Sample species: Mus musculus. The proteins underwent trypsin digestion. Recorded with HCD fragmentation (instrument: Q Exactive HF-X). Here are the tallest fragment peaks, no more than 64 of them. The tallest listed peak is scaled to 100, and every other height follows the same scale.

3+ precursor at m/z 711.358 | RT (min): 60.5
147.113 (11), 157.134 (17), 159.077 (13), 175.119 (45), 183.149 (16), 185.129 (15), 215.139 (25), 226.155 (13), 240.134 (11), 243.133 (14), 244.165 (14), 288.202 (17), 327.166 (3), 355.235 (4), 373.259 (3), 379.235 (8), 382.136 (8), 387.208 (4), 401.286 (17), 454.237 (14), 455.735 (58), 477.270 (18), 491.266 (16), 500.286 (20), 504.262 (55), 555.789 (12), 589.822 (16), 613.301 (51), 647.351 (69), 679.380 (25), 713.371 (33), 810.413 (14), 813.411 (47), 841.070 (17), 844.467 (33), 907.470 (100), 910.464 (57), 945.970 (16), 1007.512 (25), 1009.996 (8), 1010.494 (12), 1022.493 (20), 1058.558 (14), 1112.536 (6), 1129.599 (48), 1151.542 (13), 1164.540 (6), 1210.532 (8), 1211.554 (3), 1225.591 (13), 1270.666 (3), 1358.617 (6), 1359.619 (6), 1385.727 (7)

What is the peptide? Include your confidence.
LEQFRVAHEDPMYDIIR
Estimated confidence: almost certain, 99%
Close rivals: none

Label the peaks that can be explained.
* 175.12 = y1
* 288.20 = y2
* 401.29 = y3
* 679.38 = y5
* 810.41 = y6
* 907.47 = y7
* 454.24 = y7++
* 1022.49 = y8
* 1151.54 = y9
* 1359.62 = y11
* 1010.00 = y16++
* 243.13 = b2
* 844.47 = b7
* 491.27 = b8++
* 555.79 = b9++
* 1225.59 = b10
* 613.30 = b10++
* 215.14 = a2
* 382.14 = int HED
* 1010.49 = y16++ isotope

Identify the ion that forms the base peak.
That peak, m/z 907.470, is y7: the last 7 residues (PMYDIIR), charge 1+.

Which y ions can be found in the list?
y1, y2, y3, y5, y6, y7, y8, y9, y11 and y16.